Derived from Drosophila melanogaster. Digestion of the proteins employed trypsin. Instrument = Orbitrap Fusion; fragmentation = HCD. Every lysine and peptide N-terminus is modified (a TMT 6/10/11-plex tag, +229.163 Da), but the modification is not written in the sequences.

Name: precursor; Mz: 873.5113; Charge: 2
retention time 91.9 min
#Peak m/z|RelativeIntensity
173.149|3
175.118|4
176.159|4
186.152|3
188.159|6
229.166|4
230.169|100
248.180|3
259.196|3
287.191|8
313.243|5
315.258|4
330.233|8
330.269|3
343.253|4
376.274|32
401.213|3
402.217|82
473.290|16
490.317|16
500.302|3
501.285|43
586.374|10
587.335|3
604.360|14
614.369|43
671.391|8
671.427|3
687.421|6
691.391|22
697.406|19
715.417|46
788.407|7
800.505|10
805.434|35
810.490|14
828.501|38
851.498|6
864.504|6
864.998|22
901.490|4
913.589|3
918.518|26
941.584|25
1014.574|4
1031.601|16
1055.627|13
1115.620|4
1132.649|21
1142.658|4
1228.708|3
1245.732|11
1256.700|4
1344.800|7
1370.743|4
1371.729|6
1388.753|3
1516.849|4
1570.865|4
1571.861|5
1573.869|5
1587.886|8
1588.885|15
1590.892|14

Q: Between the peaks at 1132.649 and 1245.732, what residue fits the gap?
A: The spacing comes out at 113.083. That corresponds to leucine or isoleucine (L/I), residue mass 113.084.

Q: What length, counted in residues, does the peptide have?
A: The peptide is 12 residues long.

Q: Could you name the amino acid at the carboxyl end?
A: Residue: lysine (K).

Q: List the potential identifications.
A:
1. GDVLTLLNSNNK (high, 99%)

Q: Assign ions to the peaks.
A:
tag ion	230.169
b2	402.217
b5	715.417
b3	501.285
b4	614.369
b6	828.501
y5	805.434
y1	376.274
y6	918.518
b7	941.584
y4	691.391
parent-NH3++	864.998
y8	1132.649
b5-H2O	697.406
y7	1031.601
y2	490.317
a3	473.290
y3	604.360
b6-H2O	810.490
b8	1055.627
y9	1245.732
a4	586.374
a6	800.505
b1	287.191
y5-NH3	788.407
y10	1344.800
parent-H2O++	864.504
a5	687.421
b11	1370.743
y6-NH3	901.490
y8-NH3	1115.620
b9	1142.658
b10	1256.700
y7-NH3	1014.574
a7	913.589
y9-NH3	1228.708
a1	259.196
y3-NH3	587.335